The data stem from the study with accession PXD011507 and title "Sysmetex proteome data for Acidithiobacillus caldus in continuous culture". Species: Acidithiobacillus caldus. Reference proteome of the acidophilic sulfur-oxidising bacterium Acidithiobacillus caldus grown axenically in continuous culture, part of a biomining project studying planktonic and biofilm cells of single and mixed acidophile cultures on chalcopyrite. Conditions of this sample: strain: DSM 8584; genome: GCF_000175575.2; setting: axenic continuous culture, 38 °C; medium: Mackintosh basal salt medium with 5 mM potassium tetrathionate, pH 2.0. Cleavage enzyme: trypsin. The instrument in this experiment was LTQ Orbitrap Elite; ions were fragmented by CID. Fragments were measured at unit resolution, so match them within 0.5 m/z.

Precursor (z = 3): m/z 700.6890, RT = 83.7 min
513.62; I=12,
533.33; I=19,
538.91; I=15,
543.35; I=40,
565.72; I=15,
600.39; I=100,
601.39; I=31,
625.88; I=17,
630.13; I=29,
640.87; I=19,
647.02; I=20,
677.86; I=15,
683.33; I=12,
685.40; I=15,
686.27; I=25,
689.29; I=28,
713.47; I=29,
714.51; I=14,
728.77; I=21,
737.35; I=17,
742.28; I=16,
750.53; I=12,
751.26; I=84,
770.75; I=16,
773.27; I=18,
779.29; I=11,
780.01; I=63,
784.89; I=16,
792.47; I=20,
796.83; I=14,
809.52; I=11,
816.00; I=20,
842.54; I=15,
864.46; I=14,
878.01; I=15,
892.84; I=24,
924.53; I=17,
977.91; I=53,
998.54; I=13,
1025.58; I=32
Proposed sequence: TLHALEWFMEELGPEGIK [0.90]
Modified residues: none; Chemical formula: C97H146N22O28S; Calculated mass: 2099.0398 Da; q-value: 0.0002; Observed mass: 2099.045 Da
Peak assignments:
* 600.39 = y6
* 751.26 = b12^2
* 977.91 = b17^2
* 543.35 = y5
* 601.39 = y6+i
* 713.47 = y7
* 630.13 = b10^2
* 892.84 = b15^2
* 842.54 = y8
* 714.51 = y7+i
* 998.54 = b8